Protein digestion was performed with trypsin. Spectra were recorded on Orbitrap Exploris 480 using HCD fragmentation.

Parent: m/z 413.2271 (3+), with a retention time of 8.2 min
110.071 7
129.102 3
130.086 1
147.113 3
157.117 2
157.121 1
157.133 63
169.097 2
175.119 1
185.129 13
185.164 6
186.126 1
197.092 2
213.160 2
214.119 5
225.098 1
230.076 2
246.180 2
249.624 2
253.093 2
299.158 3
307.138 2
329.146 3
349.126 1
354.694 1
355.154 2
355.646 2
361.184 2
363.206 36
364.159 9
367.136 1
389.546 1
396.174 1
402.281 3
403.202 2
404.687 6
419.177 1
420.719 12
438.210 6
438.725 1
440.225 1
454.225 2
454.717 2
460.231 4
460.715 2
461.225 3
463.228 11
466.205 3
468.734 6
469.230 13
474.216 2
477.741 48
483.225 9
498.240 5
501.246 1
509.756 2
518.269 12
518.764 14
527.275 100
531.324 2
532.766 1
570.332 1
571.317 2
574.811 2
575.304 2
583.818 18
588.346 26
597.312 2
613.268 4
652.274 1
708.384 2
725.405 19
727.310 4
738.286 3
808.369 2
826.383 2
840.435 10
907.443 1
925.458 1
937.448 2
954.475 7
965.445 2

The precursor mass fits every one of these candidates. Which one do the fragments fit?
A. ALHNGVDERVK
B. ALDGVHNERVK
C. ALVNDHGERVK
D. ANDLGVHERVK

Best fit: C

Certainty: firm
Fragment matches: [(110.071, "immonium H"), (129.102, "y(1)-H2O"), (130.086, "y(1)-NH3"), (147.113, "y(1)"), (157.133, "a(2)"), (185.129, "b(2)"), (185.164, "LV-CO internal"), (213.160, "LV internal"), (214.119, "VN internal"), (225.098, "DH-CO internal"), (230.076, "ND internal"), (246.180, "y(2)"), (253.093, "DH internal"), (329.146, "VND internal"), (354.694, "y(6)-NH3^2+"), (363.206, "y(6)^2+"), (367.136, "NDH internal"), (389.546, "y(10)^3+"), (402.281, "y(3)"), (420.719, "y(7)^2+"), (466.205, "VNDH internal"), (468.734, "y(8)-H2O^2+"), (469.230, "y(8)-NH3^2+"), (477.741, "y(8)^2+"), (518.269, "y(9)-H2O^2+"), (518.764, "y(9)-NH3^2+"), (527.275, "y(9)^2+"), (531.324, "y(4)"), (570.332, "y(5)-H2O"), (571.317, "y(5)-NH3"), (574.811, "y(10)-H2O^2+"), (575.304, "y(10)-NH3^2+"), (583.818, "y(10)^2+"), (588.346, "y(5)"), (708.384, "y(6)-NH3"), (725.405, "y(6)"), (840.435, "y(7)"), (937.448, "y(8)-NH3"), (954.475, "y(8)")]